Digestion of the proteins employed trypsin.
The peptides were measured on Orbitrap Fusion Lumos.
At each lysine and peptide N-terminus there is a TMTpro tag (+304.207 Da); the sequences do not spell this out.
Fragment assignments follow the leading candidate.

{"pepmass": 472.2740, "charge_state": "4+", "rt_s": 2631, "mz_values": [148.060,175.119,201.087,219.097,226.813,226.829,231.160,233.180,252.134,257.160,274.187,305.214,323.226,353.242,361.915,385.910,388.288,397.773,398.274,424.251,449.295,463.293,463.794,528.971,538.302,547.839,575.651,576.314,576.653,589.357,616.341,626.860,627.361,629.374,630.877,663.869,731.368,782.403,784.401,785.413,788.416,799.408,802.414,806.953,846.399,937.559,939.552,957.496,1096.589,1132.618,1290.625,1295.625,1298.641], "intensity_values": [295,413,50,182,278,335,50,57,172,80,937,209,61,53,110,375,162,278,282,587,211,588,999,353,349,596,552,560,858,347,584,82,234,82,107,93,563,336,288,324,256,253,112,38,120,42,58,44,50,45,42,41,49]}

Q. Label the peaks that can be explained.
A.
- y1+ +R, 175.119
- y2+ +V, 274.187
- y5+ +VNE, 616.341
- y6+ +D, 731.368
- y7+ +D, 846.399
- b1++ +R, 231.160
- b4+++ +FKD, 385.910
- b5+++ +D, 424.251
- b8++ +VNE, 806.953
- b8+++, 538.302
- y2-NH3+, 257.160
- b5-NH3++, 627.361
- intact tag, 305.214

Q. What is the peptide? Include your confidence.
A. RFKDDVNEVR
P(correct): 0.98

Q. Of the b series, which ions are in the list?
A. b1, b4, b5 and b8.

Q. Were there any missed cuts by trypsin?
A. 2, after R1 and K3.